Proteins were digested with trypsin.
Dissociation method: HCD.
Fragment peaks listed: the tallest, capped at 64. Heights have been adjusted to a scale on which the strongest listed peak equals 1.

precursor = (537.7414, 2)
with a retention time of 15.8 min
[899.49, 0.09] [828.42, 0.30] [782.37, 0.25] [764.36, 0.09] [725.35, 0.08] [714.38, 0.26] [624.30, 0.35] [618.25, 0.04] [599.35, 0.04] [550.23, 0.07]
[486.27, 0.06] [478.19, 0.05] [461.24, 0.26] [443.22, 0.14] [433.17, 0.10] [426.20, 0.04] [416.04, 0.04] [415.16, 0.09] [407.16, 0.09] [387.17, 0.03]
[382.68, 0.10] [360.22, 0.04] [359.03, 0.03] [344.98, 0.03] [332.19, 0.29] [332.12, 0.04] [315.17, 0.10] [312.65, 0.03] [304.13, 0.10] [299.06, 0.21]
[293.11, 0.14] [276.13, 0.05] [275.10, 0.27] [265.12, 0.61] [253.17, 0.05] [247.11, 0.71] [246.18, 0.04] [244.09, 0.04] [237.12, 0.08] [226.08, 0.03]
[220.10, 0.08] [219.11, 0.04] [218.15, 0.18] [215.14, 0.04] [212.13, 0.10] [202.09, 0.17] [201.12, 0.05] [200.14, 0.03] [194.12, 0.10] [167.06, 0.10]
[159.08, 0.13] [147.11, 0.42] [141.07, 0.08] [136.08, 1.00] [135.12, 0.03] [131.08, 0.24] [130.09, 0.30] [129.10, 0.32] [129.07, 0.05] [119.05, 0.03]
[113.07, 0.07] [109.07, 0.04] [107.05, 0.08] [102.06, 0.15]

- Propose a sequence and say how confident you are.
  EYGTYENAK [99%]

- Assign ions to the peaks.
  102.06 (a1) | 129.10 (y1-H2O) | 130.09 (y1-NH3) | 131.08 (GT-CO internal) | 136.08 (immonium Y) | 141.07 (GT-H2O internal) | 147.11 (y1) | 159.08 (GT internal) | 200.14 (y2-H2O) | 201.12 (y2-NH3) | 218.15 (y2) | 226.08 (EN-H2O internal) | 244.09 (EN internal) | 265.12 (a2) | 275.10 (b2-H2O) | 293.11 (b2) | 312.65 (y5++) | 315.17 (y3-NH3) | 332.12 (b3-H2O) | 332.19 (y3) | 382.68 (y7-H2O++) | 407.16 (YEN internal) | 433.17 (b4-H2O) | 443.22 (y4-H2O) | 461.24 (y4) | 478.19 (YENA internal) | 624.30 (y5) | 725.35 (y6) | 764.36 (y7-H2O) | 782.37 (y7)
Likely interfering peptide: LRSEIDNVK, charge 2, m/z 537.30; its peaks: 246.18 (y2) | 360.22 (y3) | 486.27 (b4) | 599.35 (b5) | 714.38 (b6) | 828.42 (b7)